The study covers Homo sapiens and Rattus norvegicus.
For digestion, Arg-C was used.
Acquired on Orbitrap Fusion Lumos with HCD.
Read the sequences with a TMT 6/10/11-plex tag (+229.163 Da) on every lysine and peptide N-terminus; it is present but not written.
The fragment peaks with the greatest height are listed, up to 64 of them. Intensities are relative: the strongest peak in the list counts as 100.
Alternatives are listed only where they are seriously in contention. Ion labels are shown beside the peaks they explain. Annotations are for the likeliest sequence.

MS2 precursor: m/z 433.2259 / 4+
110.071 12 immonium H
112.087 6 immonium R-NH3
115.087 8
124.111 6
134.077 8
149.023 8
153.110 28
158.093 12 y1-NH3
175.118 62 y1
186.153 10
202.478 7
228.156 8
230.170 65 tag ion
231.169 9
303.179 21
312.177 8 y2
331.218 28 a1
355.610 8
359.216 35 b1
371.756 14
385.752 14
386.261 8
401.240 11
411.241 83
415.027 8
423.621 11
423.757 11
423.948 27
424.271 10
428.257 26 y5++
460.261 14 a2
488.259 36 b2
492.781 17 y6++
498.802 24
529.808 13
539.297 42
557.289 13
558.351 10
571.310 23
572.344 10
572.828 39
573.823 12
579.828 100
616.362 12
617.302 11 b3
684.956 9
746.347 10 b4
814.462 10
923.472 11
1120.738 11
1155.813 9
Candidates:
1. EEEEEGEKHR (confidence 99%)
PTMs: only the fixed ones; Molecular formula: C66[13C]8H118N18[15N]2O27; Calculated monoisotopic mass: 1728.8684 Da; Mass error: +3.5 ppm; Explained intensity: 34%; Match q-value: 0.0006; Species: Homo sapiens